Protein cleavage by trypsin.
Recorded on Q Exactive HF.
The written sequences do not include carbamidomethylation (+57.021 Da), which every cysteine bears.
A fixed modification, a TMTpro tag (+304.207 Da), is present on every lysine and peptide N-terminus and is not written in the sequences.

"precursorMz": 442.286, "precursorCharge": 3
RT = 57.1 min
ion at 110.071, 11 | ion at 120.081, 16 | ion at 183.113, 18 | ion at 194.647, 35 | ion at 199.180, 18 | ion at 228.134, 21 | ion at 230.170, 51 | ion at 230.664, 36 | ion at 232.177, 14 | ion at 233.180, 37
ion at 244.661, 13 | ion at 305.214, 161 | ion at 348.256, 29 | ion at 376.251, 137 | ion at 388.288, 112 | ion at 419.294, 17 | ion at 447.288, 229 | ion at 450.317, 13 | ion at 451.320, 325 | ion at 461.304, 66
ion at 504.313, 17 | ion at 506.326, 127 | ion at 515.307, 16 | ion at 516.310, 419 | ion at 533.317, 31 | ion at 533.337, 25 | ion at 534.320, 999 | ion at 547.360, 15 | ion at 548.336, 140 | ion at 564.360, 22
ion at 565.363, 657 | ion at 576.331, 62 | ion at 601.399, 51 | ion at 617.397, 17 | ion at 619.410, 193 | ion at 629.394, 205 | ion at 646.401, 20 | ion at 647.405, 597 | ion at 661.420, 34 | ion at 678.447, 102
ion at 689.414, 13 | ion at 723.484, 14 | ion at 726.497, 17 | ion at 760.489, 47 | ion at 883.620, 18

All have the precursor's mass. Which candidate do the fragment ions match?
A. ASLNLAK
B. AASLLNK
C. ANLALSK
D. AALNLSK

Option B, AASLLNK.

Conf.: secure
Labelled peaks: 451.32 (y1+), 565.36 (y2+), 678.45 (y3+), 376.25 (b1+), 447.29 (b2+), 534.32 (b3+), 647.41 (b4+), 760.49 (b5+), 548.34 (y2-NH3+), 661.42 (y3-NH3+), 516.31 (b3-H2O+), 629.39 (b4-H2O+), 348.26 (a1+), 419.29 (a2+), 506.33 (a3+), 619.41 (a4+), 228.13 (LN internal), 305.21 (intact tag)